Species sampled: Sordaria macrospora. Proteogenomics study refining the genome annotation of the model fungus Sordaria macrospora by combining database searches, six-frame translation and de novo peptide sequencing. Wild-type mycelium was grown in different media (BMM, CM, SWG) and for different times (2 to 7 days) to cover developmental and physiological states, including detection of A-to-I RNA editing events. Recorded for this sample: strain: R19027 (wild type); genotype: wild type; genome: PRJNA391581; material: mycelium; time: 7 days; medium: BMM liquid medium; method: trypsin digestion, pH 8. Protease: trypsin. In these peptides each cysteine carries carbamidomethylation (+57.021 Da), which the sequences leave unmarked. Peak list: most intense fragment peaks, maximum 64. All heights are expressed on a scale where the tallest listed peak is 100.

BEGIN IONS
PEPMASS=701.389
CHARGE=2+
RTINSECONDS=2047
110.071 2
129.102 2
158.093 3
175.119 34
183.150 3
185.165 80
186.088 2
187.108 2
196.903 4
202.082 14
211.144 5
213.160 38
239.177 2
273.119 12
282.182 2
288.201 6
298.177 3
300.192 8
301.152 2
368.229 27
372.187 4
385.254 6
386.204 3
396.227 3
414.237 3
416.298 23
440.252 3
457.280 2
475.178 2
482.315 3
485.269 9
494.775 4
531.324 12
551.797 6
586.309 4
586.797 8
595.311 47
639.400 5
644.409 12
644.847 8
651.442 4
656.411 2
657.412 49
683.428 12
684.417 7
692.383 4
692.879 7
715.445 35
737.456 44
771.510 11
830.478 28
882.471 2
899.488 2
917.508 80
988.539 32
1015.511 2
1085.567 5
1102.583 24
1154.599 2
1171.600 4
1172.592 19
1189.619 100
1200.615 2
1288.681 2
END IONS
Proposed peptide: LVSNASDALDKIR
Posterior probability: 99%
PTMs: none | Theoretical neutral mass: 1400.7623 Da | Explained intensity: 77% | Backbone bonds with an ion: 12 of 12 | Species: Sordaria macrospora | Neutral mass: 1400.763 Da | Termini: one end was not made by the enzyme | Residues whose order the peaks leave open: none
Peak identities:
| m/z | ion |
|---|---|
| 158.093 | y1-17 |
| 175.119 | y1 |
| 185.165 | a2 |
| 186.088 | int NA |
| 187.108 | int VS |
| 202.082 | int SN |
| 213.160 | b2 |
| 273.119 | int SNA |
| 282.182 | b3-18 |
| 288.201 | y2 |
| 300.192 | b3 |
| 301.152 | int VSN |
| 372.187 | int VSNA |
| 396.227 | b4-18 |
| 414.237 | b4 |
| 416.298 | y3 |
| 457.280 | a5 |
| 485.269 | b5 |
| 494.775 | y9^2 |
| 531.324 | y4 |
| 551.797 | y10^2 |
| 586.309 | y11-18^2 |
| 586.797 | y11-17^2 |
| 595.311 | y11^2 |
| 644.409 | y5 |
| 644.847 | y12^2 |
| 692.383 | prec-18^2 |
| 692.879 | prec-17^2 |
| 715.445 | y6 |
| 830.478 | y7 |
| 899.488 | y8-18 |
| 917.508 | y8 |
| 988.539 | y9 |
| 1085.567 | y10-17 |
| 1102.583 | y10 |
| 1171.600 | y11-18 |
| 1172.592 | y11-17 |
| 1189.619 | y11 |
| 1288.681 | y12 |